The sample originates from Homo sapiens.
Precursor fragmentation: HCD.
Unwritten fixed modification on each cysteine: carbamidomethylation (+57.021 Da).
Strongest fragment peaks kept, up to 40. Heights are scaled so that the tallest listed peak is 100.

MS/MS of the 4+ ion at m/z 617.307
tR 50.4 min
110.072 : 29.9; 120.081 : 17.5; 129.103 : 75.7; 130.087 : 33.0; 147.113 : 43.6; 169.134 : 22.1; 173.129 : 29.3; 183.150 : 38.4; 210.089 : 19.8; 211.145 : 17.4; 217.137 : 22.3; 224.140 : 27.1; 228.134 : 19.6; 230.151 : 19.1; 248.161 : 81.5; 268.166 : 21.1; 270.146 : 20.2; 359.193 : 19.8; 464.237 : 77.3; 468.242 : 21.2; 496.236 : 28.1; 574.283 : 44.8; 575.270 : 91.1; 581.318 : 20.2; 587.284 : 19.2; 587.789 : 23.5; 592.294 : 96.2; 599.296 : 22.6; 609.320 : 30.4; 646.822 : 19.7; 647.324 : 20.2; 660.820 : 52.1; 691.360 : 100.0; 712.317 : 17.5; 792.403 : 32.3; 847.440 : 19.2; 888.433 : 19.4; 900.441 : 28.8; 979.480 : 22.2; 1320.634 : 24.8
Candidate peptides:
1. LMNHLAGQNHGFPLGSTVQSETK [0.90]
Elemental formula: C106H168N32O34S
Calculated monoisotopic mass: 2465.2121 Da
Share of listed intensity explained: 78%
Bond coverage: 10 of 22
Taxon: Homo sapiens
Measured neutral mass: 2465.199 Da
Order not shown by the fragments: L1-H4, A6-N9, H10-G11, P13-T17, S20-E21
Interpreted peaks: 110.072 -> immonium H; 120.081 -> immonium F; 129.103 -> y1-18; 130.087 -> y1-17; 147.113 -> y1; 183.150 -> PL-28 internal; 211.145 -> PL internal; 217.137 -> a2; 228.134 -> VQ internal; 230.151 -> y2-18; 248.161 -> y2; 268.166 -> PLG internal; 359.193 -> y3-18; 464.237 -> y4; 468.242 -> a4; 496.236 -> b4; 574.283 -> y5-18; 575.270 -> y5-17; 587.284 -> b11^2+; 587.789 -> b11^2+ iso1; 592.294 -> y5; 609.320 -> b5; 660.820 -> b12^2+; 691.360 -> y6; 888.433 -> b17^2+; 979.480 -> b9; 1320.634 -> b12